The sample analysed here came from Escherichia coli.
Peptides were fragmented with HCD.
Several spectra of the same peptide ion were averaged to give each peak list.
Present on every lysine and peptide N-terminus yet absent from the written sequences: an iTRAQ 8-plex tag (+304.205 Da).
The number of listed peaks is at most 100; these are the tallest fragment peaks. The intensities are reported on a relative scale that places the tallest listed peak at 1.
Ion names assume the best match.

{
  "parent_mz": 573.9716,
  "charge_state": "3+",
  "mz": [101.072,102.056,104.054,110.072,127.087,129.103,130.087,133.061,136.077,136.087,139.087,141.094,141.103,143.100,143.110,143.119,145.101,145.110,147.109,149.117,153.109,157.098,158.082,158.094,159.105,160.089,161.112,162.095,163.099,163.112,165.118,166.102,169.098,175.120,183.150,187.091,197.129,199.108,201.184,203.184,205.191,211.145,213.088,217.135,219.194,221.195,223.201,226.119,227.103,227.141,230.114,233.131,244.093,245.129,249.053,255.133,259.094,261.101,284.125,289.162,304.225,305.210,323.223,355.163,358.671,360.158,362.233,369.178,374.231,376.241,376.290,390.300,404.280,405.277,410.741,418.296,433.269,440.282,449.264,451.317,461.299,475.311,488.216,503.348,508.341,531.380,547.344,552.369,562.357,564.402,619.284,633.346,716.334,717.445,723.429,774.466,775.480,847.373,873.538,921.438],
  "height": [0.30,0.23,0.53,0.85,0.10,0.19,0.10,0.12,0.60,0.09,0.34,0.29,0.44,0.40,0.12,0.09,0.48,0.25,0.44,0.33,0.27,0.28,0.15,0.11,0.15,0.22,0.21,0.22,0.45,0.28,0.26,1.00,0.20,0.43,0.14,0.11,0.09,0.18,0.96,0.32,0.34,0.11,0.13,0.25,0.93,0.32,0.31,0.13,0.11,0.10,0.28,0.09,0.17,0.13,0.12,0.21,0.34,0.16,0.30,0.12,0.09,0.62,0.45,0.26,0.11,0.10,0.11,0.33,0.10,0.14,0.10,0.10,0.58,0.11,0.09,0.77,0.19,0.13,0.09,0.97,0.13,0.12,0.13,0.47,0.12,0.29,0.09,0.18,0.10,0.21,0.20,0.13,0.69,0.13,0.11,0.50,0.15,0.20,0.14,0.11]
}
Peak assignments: 175.120: y1+ +R, 289.162: y2+ +N, 619.284: y5+ +SNE, 716.334: y6+ +P, 358.671: y6++, 847.373: y7+ +M, 418.296: b1+ +L, 531.380: b2+ +I, 717.445: b4+ +AD, 774.466: b5+ +G, 873.538: b6+ +V, 158.094: y1-NH3+, 390.300: a1+, 102.056: imm. E, 104.054: imm. M, 305.210: whole tag, 775.480: b5+ M+1
Matches:
* LIADGVMPSNENR [99%]
Theoretical neutral mass: 1718.8928 Da
Explained intensity: 20%
Protein's organism: Escherichia coli